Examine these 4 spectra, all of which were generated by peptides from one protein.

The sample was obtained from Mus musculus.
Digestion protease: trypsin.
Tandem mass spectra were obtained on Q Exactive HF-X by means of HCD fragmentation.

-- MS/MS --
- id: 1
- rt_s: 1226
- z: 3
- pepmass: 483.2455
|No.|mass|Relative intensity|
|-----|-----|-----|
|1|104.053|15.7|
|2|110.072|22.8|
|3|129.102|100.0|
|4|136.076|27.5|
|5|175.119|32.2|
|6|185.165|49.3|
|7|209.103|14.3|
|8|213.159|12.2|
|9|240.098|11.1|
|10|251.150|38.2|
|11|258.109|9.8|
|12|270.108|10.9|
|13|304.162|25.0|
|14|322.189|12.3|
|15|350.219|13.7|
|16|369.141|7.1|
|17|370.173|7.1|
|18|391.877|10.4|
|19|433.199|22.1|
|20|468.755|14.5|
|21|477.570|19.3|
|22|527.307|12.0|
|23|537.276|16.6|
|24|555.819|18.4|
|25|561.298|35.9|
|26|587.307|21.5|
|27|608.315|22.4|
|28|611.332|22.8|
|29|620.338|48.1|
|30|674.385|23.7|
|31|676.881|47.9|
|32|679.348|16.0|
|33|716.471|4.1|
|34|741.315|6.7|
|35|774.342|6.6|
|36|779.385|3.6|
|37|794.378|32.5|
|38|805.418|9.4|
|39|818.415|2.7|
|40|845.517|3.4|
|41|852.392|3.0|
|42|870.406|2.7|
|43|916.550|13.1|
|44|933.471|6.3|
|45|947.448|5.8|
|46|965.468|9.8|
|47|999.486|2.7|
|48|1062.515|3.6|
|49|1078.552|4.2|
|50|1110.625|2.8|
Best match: KEQEQMLKEER
How sure: 0.99
Next best: none
Fragment ions:
mz,ion
561.30,y4
175.12,y1
304.16,y2
674.39,y5
433.20,y3
477.57,prec-NH3^3
104.05,immonium M
805.42,y6
774.34,b6
933.47,y7
1062.52,y8
870.41,b7-NH3

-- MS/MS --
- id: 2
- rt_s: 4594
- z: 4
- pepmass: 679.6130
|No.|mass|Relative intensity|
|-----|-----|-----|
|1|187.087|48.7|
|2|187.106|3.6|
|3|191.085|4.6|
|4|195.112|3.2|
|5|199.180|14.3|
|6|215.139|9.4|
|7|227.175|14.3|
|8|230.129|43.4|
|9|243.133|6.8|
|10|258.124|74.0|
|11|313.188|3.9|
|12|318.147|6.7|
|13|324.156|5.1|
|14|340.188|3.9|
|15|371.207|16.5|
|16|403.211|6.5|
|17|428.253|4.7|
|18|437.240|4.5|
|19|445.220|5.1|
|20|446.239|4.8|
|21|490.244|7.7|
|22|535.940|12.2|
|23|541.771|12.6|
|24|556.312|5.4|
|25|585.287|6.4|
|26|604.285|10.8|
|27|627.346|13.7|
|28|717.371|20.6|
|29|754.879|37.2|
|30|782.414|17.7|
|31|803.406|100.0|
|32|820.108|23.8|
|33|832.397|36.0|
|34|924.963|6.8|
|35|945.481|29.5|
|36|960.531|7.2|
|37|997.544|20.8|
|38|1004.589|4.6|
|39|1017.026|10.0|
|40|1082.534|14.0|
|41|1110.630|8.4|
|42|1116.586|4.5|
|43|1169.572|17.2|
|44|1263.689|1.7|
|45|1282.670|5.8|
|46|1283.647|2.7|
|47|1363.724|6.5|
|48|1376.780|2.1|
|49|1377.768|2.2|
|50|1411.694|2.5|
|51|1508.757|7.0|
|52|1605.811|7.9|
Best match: AWLLAQGKELPPELSHLDLNSPMR
How sure: 0.99
Next best: none
Fragment ions:
mz,ion
803.41,y14^2
258.12,b2
230.13,a2
754.88,y13^2
832.40,y7
945.48,y8
820.11,y22^3
997.54,b9
717.37,y6
782.41,y21^3
1169.57,y10
371.21,b3
199.18,int(LL-CO)
227.18,int(LL)
1082.53,y9
541.77,y9^2
535.94,y14^3
604.29,y5
1017.03,y18^2
215.14,int(EL-CO)
1110.63,b10
1605.81,y14
490.24,y4
1508.76,y13
243.13,int(EL)
403.21,y3
585.29,y10^2
324.16,int(PPE)
428.25,int(GKEL)
437.24,int(ELPP)
313.19,int(LAQ)
340.19,int(ELP)
195.11,int(PP)
1411.69,y12

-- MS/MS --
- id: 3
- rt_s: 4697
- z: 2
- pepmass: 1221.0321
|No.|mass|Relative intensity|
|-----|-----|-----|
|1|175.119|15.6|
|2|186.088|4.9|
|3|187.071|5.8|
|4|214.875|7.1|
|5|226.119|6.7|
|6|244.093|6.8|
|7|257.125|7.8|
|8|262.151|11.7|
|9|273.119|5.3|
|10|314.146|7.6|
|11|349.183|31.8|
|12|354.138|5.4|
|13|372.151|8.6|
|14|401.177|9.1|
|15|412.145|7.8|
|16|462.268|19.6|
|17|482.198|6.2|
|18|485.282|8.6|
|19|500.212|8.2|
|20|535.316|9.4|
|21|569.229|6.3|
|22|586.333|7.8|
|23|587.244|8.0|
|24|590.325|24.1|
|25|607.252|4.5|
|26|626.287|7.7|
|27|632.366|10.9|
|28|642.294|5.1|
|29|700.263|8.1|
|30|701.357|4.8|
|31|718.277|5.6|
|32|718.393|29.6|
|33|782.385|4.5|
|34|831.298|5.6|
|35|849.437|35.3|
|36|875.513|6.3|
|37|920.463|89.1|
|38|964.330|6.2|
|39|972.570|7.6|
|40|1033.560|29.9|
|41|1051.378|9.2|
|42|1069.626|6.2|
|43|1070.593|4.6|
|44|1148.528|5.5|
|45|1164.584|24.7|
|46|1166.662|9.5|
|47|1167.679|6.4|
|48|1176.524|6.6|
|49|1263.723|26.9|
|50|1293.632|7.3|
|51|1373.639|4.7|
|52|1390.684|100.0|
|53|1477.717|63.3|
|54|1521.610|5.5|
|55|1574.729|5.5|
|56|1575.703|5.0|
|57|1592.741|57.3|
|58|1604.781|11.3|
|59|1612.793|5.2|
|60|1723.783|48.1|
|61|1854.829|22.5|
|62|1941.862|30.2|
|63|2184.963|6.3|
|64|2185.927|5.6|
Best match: GAQGGESMMDSPEMIAMQQLSSR
How sure: 0.99
Next best: none
Fragment ions:
mz,ion
1390.68,y12
920.46,y8
1477.72,y13
1592.74,y14
1723.78,y15
849.44,y7
349.18,y3
1941.86,y17
1033.56,y9
718.39,y6
1164.58,y10
590.33,y5
1854.83,y16
462.27,y4
175.12,y1
262.15,y2
1051.38,b11
372.15,int(QGGE)
500.21,b6
587.24,b7
257.13,b3
314.15,b4
1293.63,y11
244.09,int(GGE)
569.23,b7-H2O
2184.96,y20
482.20,b6-H2O
187.07,int(GE)
718.28,b8
1574.73,y14-H2O
1521.61,b15
354.14,b5-NH3
1575.70,y14-NH3
186.09,int(QG)
701.36,y6-NH3

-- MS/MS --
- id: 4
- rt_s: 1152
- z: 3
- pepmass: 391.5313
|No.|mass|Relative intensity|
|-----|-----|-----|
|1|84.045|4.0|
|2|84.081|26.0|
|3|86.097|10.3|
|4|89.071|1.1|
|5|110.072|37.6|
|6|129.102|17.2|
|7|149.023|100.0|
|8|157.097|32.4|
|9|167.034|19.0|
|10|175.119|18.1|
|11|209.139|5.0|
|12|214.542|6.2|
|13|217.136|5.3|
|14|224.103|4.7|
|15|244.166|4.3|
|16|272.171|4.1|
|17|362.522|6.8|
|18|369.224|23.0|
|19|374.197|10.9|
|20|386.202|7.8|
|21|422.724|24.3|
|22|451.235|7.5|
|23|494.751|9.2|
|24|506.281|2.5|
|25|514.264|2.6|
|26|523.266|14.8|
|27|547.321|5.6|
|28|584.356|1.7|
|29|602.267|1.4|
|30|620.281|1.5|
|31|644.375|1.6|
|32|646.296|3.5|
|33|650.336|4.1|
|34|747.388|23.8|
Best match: SPSGPPGSHPPR
How sure: 0.99
Next best: none
Fragment ions:
mz,ion
110.07,immonium H
157.10,a2
422.72,y8^2
747.39,y7
369.22,y3
175.12,y1
374.20,y7^2
494.75,y10^2
451.24,y9^2
362.52,y11^3
272.17,y2
650.34,y6
506.28,y4

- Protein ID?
  Chromatin remodeling regulator CECR2 (Cecr2, E9Q2Z1).

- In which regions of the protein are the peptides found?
  KEQEQMLKEER (347-357), AWLLAQGKELPPELSHLDLNSPMR (382-405), GAQGGESMMDSPEMIAMQQLSSR (861-883), SPSGPPGSHPPR (1210-1221).

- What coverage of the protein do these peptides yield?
  That is 70 of 1453 residues, so 5%.